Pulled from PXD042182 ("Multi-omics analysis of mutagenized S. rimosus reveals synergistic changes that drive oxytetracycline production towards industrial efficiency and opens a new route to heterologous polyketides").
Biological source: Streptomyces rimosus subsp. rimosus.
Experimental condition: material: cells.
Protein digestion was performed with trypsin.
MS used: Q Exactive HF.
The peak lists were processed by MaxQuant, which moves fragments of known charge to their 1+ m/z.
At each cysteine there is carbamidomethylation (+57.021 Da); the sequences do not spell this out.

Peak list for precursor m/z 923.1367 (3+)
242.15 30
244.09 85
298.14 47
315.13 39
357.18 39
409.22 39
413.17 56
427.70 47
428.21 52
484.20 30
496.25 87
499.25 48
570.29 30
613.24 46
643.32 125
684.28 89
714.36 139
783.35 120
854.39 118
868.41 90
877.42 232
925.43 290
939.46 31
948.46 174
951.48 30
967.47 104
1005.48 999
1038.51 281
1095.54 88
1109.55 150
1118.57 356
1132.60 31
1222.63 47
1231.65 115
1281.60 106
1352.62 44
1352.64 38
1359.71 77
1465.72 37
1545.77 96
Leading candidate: ALPAEDAEAVAAIGEGALLGAYAFSAYR, firm, 99%
Modified residues: none; Elemental formula: C125H191N31O40; Monoisotopic mass: 2766.3865 Da; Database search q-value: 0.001; Source protein: Probable cytosol aminopeptidase (pepA, A0ABY3Z7W7); Observed mass: 2766.388 Da; Stretches of unproven order: A1-A9, G14-E15, A26-R28
Marked peaks:
242.15 30 internal AVA
244.09 85 internal GEG
298.14 47 internal PAE
315.13 39 internal GEGA
357.18 39 internal IGEG
409.22 39 y3
413.17 56 internal PAED
427.70 47 ?
428.21 52 ?
484.20 30 internal PAEDA
496.25 87 y4
499.25 48 ?
570.29 30 ?
613.24 46 internal PAEDAE
643.32 125 y5
684.28 89 ?
714.36 139 y6
783.35 120 ?
854.39 118 ?
868.41 90 b9
877.42 232 y7
925.43 290 ?
939.46 31 ?
948.46 174 y8
951.48 30 ?
967.47 104 b10
1005.48 999 y9
1038.51 281 b11
1095.54 88 ?
1109.55 150 b12
1118.57 356 y10
1132.60 31 ?
1222.63 47 b13
1231.65 115 y11
1281.60 106 ?
1352.62 44 ?
1352.64 38 ?
1359.71 77 y13
1465.72 37 b16
1545.77 96 y15